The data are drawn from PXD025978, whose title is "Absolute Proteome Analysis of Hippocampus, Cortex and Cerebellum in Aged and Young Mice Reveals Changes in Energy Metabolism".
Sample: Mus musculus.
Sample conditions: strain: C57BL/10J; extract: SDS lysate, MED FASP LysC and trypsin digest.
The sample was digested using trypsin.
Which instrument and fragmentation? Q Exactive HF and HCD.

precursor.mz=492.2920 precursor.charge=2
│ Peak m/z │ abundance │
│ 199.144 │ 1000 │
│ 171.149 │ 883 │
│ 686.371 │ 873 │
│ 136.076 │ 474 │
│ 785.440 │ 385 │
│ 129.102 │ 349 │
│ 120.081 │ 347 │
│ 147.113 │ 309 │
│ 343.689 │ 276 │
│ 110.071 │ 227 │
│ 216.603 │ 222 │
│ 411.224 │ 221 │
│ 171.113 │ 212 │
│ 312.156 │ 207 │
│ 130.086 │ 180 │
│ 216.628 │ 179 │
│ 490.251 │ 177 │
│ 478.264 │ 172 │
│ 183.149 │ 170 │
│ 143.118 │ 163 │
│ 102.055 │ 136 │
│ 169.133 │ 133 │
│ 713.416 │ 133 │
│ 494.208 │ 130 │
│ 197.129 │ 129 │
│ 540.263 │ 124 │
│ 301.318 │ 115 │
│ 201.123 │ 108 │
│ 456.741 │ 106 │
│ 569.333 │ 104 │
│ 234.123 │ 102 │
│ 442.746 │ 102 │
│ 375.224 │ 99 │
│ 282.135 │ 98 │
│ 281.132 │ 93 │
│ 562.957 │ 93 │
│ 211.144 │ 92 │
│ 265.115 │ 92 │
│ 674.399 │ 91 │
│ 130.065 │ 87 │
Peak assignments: 102.06: immonium E; 129.10: y1-H2O; 130.09: y1-NH3; 147.11: y1; 169.13: internal-VP-CO; 171.15: a2; 197.13: internal-VP; 199.14: b2; 312.16: internal-PVD; 343.69: y6^2+; 375.22: y3; 411.22: internal-VPVD; 490.25: y4; 540.26: internal-PVDVE; 686.37: y6; 785.44: y7
Candidate sequences:
1. VVVPVDVEK (prob. 99%)
PTMs: none
Monoisotopic mass: 982.5699 Da
Explained intensity: 60%
Cleavages seen: 5 of 8
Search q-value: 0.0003
Protein match: Protein-tyrosine kinase 2-beta (Ptk2b, Q9QVP9)
Protein positions: 27-35
Termini: one end was not made by the enzyme